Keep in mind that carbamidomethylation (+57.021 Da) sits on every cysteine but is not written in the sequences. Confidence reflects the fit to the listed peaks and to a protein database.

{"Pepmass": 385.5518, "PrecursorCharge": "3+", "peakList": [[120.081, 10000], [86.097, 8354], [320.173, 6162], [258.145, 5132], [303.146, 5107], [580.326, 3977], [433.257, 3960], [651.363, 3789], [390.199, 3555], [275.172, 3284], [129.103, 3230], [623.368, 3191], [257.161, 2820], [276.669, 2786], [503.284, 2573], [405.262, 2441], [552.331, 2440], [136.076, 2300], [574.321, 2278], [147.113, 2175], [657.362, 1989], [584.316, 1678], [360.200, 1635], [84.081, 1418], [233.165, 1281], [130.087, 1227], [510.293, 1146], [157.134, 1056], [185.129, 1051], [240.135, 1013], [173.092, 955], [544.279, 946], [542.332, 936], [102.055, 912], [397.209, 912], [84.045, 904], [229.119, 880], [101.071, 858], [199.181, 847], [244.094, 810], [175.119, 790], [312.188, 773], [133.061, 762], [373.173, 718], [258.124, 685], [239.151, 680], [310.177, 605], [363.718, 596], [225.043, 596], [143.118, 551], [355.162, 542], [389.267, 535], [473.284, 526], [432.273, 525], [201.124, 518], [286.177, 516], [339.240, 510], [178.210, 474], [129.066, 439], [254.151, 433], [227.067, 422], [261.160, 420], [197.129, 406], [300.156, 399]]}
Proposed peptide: (pyro)-EKILN(deam)AIDQK [98%]
Measured neutral mass: 1153.634 Da | Residues whose order the peaks leave open: E1-K2, I3-N5
Peak annotations: imm. L/I at 86.097, y2-NH3 at 258.145, y3 at 390.199, y2 at 275.172, y1-H2O at 129.103, y2-H2O at 257.161, y4 at 503.284, y5 at 574.321, y1 at 147.113, imm. K-NH3 at 84.081, y1-NH3 at 130.087, b2 at 240.135, imm. E at 102.055, a1 at 84.045, imm. Q at 101.071, y3-NH3 at 373.173, internal LN(deam)A at 300.156

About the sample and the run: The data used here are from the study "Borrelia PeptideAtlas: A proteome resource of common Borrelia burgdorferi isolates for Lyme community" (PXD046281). Species: Borreliella burgdorferi.